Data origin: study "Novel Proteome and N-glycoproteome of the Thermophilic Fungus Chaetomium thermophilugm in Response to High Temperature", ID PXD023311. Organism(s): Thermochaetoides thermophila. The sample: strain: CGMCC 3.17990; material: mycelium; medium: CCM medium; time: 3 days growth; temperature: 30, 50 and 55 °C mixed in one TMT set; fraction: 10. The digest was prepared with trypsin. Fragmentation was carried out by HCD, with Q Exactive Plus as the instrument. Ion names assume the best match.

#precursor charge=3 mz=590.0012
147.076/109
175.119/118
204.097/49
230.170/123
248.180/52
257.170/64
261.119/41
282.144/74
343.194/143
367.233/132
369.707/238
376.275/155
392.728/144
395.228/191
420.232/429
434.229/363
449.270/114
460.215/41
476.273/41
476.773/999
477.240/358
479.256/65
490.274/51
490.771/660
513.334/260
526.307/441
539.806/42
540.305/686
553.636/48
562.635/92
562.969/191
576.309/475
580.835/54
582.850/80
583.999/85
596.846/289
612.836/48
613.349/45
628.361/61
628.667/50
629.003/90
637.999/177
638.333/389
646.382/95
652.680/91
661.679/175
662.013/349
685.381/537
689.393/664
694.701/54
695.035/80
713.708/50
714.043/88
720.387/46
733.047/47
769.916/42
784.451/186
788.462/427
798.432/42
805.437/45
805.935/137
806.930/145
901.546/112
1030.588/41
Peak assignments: y1 = 175.119, y5 = 477.240, y6 = 576.309, y7 = 689.393, y8 = 788.462, y9 = 901.546, y10 = 1030.588, y11^2 = 612.836, b4^2 = 369.707, b5^2 = 434.229, b6^2 = 490.771, b7^2 = 540.305, b8^2 = 596.846, b9^2 = 646.382, y5-NH3 = 460.215, p-H2O^3 = 583.999, tag ion = 230.170
Peptide call: (+229.16)-SQVH(+57.02)EIVLVGGSTR
Certainty: high
Also possible: none
Modified residues: a TMT 6/10/11-plex tag on the N-terminus and carbamidomethylation on H4
Formula: C73[13C]4H131N22[15N]O24
Precursor error: -1.4 ppm
Share of listed intensity explained: 41%
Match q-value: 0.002
Protein match: Heat shock protein 70-like protein (CTHT_0007430, G0RYP6)
Location: 327-340
Protein's organism: Chaetomium thermophilum
Observed mass: 1766.982 Da
Stretches of unproven order: S1-V3, G10-T13